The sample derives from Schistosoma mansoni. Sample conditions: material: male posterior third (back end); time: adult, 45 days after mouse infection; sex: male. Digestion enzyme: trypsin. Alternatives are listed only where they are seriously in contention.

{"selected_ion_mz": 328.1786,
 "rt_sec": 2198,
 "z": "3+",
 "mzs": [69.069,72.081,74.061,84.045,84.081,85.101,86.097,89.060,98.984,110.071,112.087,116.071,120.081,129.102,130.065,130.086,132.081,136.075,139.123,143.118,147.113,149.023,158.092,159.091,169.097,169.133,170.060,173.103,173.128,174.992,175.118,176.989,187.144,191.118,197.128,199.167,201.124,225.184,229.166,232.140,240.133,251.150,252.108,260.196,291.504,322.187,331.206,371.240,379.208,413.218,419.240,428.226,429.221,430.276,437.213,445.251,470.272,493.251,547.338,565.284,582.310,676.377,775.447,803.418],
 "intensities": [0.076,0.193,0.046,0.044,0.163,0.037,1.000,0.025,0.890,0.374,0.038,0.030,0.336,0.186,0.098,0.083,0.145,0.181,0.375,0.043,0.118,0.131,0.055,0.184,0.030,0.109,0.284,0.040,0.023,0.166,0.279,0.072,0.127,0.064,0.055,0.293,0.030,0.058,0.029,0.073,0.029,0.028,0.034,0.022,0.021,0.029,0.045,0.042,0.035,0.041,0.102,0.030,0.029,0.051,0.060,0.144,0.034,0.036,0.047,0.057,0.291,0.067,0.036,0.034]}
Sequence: WTIHNVGR - 99%
PTMs: none | Theoretical neutral mass: 981.5144 Da | Share of listed intensity explained: 35% | Bond coverage: 5 of 7 | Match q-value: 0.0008 | Taxon: Schistosoma mansoni | Measured neutral mass: 981.514 Da | Residues the ladder does not order: W1-I3
Assigned peaks:
72.081: immonium V
74.061: immonium T
86.097: immonium L/I
110.071: immonium H
112.087: immonium R-NH3
158.092: y1-NH3
159.091: immonium W
175.118: y1
232.140: y2
331.206: y3
428.226: y4-NH3
445.251: y4
565.284: y5-NH3
582.310: y5